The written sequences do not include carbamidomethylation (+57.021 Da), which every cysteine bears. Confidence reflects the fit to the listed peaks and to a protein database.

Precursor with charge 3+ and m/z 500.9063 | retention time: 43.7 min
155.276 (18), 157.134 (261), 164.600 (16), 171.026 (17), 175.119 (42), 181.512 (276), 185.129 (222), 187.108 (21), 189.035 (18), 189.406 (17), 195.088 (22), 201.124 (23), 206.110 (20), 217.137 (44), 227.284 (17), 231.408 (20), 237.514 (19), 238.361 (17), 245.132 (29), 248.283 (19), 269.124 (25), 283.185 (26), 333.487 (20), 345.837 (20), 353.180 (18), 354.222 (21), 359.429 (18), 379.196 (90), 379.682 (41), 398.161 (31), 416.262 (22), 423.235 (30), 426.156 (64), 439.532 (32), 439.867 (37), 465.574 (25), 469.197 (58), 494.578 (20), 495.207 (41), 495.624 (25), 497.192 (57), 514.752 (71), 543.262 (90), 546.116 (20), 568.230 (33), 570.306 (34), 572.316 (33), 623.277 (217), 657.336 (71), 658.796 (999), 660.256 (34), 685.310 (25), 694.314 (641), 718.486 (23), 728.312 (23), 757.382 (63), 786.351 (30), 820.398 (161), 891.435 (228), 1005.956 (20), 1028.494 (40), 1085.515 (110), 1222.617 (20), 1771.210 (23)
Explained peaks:
m/z 658.796: y11^2
m/z 694.314: y12^2
m/z 157.134: a2
m/z 891.435: y7
m/z 185.129: b2
m/z 623.277: y10^2
m/z 820.398: y6
m/z 1085.515: y9
m/z 543.262: y9^2
m/z 514.752: y8^2
m/z 657.336: y5
m/z 426.156: int(ACGH)
m/z 175.119: y1
m/z 1028.494: y8
m/z 439.867: y11^3 isotope
m/z 570.306: y4
m/z 439.532: y11^3
m/z 423.235: y3
m/z 685.310: y12-18^2
m/z 195.088: int(GH)
ID: LAACGHAYSFFTR
Estimated probability: 99%
Elemental formula: C68H97N19O18S; Mass error: -0.6 ppm; Explained intensity: 70%; Bonds covered: 11 of 12; Protein match: RNA helicase (CHLRE_12g540200v5, A0A2K3D6Z4); Residues: 627-639; Species: Chlamydomonas reinhardtii

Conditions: This sample is of Chlamydomonas reinhardtii origin. Experimental condition: strain: CC-4422 (dhc1b-3, mt+); genotype: dhc1b-3 temperature-sensitive dynein-2 heavy chain mutant; material: cilia; treatment: 34 °C for 10 hours, in situ DSSO cross-linking; medium: Tris-acetate-phosphate (TAP); extract: DSSO cross-linked peptides, size exclusion chromatography fraction; fraction: SEC B12. The proteins were cleaved with trypsin. Recorded on Orbitrap Eclipse.